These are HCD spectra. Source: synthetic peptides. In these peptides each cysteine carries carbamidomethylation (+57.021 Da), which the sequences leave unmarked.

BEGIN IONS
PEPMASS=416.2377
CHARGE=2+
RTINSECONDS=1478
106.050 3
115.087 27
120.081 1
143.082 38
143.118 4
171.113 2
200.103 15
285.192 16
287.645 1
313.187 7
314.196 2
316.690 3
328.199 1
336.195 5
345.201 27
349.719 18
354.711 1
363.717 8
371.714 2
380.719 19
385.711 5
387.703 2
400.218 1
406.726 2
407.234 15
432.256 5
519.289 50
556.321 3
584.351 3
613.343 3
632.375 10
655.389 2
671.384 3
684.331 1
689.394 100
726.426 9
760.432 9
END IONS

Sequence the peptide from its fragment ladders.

The neutral mass is 830.461 Da for the 2+ precursor at m/z 416.2377.

Here is the y series, read from the C-terminus and starting from water plus a proton (19.018):
y1 106.050: +87.032 = S
y ion 432.256: +326.206 = a gap of unknown composition
y ion 519.289: +87.033 = S
y ion 632.375: +113.086 = L/I
y ion 689.394: +57.019 = G
y ion 760.432: +71.038 = A
Gap between the last y ion and the whole peptide (MH+): 71.04 = A

b series, read from the N-terminus, beginning at a proton (1.007):
b2 143.082: +142.075 = maybe A + A
b3 200.103: +57.021 = G
b4 313.187: +113.084 = L/I
b5 400.218: +87.031 = S
b6 556.321: +156.103 = R
b7 613.343: +57.022 = G
b8 726.426: +113.083 = L/I
Last b ion to MH+ minus water: 87.03 = S

The sequence assigned to this spectrum is AAGLSRGLS, and its computed mass is 830.461 Da. The ladders do not distinguish L from I.

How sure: 99%
Identified fragments: y7 at 689.39, y5 at 519.29, b2 at 143.08, a2 at 115.09, y7++ at 345.20, y8++ at 380.72, a4 at 285.19, b3 at 200.10, p-H2O++ at 407.23, y6 at 632.38, b8 at 726.43, y8 at 760.43, b8++ at 363.72, b4 at 313.19, y4 at 432.26, y7-H2O++ at 336.20, GL-CO internal at 143.12, b7 at 613.34, y6++ at 316.69, y1 at 106.05, y7-H2O at 671.38, b6 at 556.32, GL internal at 171.11, y8-H2O++ at 371.71, b8-H2O++ at 354.71, b5 at 400.22